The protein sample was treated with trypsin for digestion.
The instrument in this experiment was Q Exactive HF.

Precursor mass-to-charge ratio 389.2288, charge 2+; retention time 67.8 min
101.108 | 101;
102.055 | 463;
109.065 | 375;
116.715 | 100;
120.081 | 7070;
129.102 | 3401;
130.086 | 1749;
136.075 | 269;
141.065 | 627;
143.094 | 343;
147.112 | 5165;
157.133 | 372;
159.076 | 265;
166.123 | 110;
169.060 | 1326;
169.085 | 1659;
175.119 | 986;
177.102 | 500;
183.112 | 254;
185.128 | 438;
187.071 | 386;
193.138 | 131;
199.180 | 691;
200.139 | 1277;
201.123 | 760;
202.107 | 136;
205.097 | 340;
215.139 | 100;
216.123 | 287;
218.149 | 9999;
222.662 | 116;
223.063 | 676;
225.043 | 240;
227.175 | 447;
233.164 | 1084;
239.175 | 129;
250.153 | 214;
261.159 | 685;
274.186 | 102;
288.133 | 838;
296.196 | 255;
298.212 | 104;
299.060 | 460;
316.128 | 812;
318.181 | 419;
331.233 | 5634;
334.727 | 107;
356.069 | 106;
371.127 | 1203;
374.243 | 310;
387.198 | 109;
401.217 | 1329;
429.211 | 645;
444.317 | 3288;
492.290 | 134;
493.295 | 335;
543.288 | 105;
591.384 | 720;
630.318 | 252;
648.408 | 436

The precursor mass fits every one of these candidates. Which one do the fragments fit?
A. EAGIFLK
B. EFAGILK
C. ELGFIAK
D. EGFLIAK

D (EGFLIAK). Match counts for b and y ions: 2 for A, 2 for B, 4 for C and 9 for D.

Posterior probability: 99%
Fragment assignments: Imm-K (101.108), a1 (102.055), Imm-F (120.081), y1-H2O (129.102), y1-NH3 (130.086), y1 (147.112), int(IA-CO) (157.133), a2 (159.076), b2-H2O (169.060), int(GF-CO) (177.102), int(IA) (185.128), b2 (187.071), int(LI-CO) (199.180), y2-H2O (200.139), y2-NH3 (201.123), int(GF) (205.097), y2 (218.149), y4(2+) (222.662), int(LI) (227.175), int(FL-CO) (233.164), int(FL) (261.159), y5(2+) (296.196), int(LIA) (298.212), b3-H2O (316.128), int(GFL) (318.181), y3 (331.233), int(FLI) (374.243), b4-H2O (429.211), y4 (444.317), y5 (591.384), y6 (648.408)